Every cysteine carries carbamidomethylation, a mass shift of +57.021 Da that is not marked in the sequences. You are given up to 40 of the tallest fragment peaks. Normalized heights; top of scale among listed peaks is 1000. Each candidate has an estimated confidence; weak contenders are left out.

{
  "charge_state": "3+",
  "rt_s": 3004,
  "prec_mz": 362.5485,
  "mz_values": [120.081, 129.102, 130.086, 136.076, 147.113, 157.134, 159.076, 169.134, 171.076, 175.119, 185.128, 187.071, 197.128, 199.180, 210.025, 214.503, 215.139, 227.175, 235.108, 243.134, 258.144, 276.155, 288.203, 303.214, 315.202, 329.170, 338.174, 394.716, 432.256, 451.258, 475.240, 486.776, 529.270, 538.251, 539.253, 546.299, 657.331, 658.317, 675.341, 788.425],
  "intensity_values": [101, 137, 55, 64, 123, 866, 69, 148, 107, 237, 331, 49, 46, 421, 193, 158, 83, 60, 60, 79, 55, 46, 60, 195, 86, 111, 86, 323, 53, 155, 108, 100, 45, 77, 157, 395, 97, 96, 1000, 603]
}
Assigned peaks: 157.134 a2, 175.119 y1, 185.128 b2, 199.180 internal LI-CO, 215.139 internal IE-CO, 227.175 internal LI, 243.134 internal IE, 258.144 internal EK, 303.214 y2, 329.170 y5-H2O²⁺, 338.174 y5²⁺, 394.716 y6²⁺, 432.256 y3, 451.258 y7²⁺, 486.776 y8²⁺, 529.270 y4-NH3, 546.299 y4, 657.331 y5-H2O, 658.317 y5-NH3, 675.341 y5, 788.425 y6
Top hit: IALIENEKR
Posterior probability: 99%
Alternative assignments: none
Modified residues: none; Calculated mass: 1084.6241 Da; Share of listed intensity explained: 75%; From protein: Aspartate amino transferase (NAMH_0469, B9L8C9); Protein positions: 375-383; Observed mass: 1084.624 Da; Order not shown by the fragments: none

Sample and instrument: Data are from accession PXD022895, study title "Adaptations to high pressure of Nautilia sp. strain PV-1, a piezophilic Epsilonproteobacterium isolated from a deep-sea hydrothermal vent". The analysed material came from Nautilia sp. PV-1. Sample details: strain: PV-1; material: cells; genome: NZ_CP026530. Enzymatic digestion was performed using trypsin. The instrument used was Q Exactive HF.